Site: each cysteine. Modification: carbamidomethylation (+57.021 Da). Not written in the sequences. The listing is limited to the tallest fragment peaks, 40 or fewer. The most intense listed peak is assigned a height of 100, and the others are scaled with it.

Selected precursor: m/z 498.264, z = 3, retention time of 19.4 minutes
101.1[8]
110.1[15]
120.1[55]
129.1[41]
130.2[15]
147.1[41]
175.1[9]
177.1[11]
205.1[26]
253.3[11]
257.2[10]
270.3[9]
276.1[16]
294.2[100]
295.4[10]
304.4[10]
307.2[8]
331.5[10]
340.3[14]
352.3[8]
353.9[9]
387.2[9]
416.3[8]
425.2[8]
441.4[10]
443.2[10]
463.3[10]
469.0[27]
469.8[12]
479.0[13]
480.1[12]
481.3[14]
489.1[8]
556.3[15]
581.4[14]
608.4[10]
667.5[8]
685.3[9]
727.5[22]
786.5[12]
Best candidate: KIHQTVTELADHT
Conf.: 0.99
Mods: none
Intensity explained: 29%
Bond coverage: 7 of 12
Observed mass: 1491.770 Da
Peak annotations: a1 (101.1), imm H (110.1), y1 (120.1), y2(2+) (129.1), y2 (257.2), y4-H2O (425.2), y4 (443.2), y5 (556.3), b5 (608.4), y6 (685.3), y7 (786.5)

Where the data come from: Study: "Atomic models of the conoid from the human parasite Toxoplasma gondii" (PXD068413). The sample is from Toxoplasma gondii. Proteolysis was carried out with trypsin. Mass spectrometer used: Orbitrap Eclipse. The fragment scans are low resolution (about ±0.5 m/z).